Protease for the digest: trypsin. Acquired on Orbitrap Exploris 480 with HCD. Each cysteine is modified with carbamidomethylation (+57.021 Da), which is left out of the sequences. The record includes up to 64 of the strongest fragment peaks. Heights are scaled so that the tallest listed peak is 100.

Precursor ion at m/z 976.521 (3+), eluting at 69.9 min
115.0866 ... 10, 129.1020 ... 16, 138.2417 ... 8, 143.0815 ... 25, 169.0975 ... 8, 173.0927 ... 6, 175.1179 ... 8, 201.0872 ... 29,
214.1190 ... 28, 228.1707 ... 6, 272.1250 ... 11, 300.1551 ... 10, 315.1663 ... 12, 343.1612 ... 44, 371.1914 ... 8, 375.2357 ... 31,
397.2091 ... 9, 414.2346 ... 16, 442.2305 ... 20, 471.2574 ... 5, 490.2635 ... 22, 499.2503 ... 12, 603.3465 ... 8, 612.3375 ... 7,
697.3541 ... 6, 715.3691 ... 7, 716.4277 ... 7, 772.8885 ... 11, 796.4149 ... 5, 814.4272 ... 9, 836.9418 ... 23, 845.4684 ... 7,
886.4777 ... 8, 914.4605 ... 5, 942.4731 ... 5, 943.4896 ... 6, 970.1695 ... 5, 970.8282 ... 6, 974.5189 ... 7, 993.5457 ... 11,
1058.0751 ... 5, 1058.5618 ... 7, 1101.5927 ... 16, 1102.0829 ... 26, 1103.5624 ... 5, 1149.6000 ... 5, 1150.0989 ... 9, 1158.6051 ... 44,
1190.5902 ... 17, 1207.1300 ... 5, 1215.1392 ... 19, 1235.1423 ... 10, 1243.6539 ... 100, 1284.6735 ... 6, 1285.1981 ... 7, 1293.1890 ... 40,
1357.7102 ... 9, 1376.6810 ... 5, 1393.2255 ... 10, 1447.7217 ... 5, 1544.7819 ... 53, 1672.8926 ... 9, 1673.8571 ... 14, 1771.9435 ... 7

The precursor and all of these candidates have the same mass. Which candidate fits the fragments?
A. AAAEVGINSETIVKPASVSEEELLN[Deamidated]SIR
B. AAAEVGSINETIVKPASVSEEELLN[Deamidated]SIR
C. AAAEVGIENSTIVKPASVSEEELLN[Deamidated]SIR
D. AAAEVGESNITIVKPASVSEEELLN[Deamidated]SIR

A

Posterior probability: 90%
Ion assignments:
175.1179	y1
375.2357	y3
490.2635	y4
603.3465	y5
716.4277	y6
845.4684	y7
974.5189	y8
1103.5624	y9
1190.5902	y10
1376.6810	y12
1447.7217	y13
1544.7819	y14
772.8885	y14++
1672.8926	y15
836.9418	y15++
1771.9435	y16
886.4777	y16++
993.5457	y18++
1058.0751	y19++
1101.5927	y20++
1158.6051	y21++
1215.1392	y22++
1243.6539	y23++
1293.1890	y24++
1357.7102	y25++
1393.2255	y26++
143.0815	b2
214.1190	b3
343.1612	b4
442.2305	b5
499.2503	b6
612.3375	b7
414.2346	y7-H2O++
715.3691	y13-H2O++
1149.6000	y21-H2O++
1150.0989	y21-NH3++
1235.1423	y23-NH3++
1284.6735	y24-NH3++
115.0866	a2
315.1663	a4
471.2574	a6
970.8282	parent-NH3+++
169.0975	internal PA
173.0927	internal AE-CO
201.0872	internal AE
228.1707	internal VK
272.1250	internal AAE
300.1551	internal AEV
371.1914	internal AAEV